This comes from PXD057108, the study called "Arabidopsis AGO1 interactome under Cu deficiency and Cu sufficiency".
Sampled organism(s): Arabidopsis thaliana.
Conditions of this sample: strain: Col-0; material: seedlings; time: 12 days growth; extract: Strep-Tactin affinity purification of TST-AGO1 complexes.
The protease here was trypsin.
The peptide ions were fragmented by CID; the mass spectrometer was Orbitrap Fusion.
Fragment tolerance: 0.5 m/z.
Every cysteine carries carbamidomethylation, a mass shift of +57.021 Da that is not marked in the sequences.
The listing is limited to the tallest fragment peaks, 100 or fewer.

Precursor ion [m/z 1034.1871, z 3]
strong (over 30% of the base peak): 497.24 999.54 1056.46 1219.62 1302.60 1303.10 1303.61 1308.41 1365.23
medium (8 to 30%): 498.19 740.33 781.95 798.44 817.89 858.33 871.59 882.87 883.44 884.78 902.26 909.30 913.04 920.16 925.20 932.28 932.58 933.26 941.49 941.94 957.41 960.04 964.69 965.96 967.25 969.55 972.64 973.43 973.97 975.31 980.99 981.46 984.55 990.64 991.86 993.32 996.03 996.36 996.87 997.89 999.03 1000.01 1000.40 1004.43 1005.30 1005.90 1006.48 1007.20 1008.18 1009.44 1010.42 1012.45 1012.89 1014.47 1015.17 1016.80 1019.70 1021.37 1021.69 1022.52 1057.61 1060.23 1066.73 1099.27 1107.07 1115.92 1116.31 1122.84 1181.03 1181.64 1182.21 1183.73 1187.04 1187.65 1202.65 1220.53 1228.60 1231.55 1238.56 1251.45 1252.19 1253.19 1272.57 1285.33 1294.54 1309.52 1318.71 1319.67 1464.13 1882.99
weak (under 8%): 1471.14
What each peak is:
| m/z | ion |
|---|---|
| 497.24 | y5+ |
| 498.19 | y5+ iso1 |
| 740.33 | y7+ |
| 909.30 | y17++ |
| 941.49 | b18++ |
| 973.43 | y18++ |
| 981.46 | y9-H2O+ |
| 999.54 | y9+ |
| 1056.46 | y10+ |
| 1115.92 | b21++ |
| 1122.84 | y21++ |
| 1181.03 | b22++ |
| 1219.62 | y11+ |
| 1220.53 | y11+ iso1 |
| 1251.45 | y23++ |
| 1303.10 | b24++ |
| 1308.41 | y24++ |
| 1318.71 | y12+ |
Peptide matches:
1. ESGVINEQNLAESKVALVYGQMNEPPGAR	50%
2. ESGVINEQNIAESKVALVYGQMNEPPGAR	50%
Observed mass: 3099.539 Da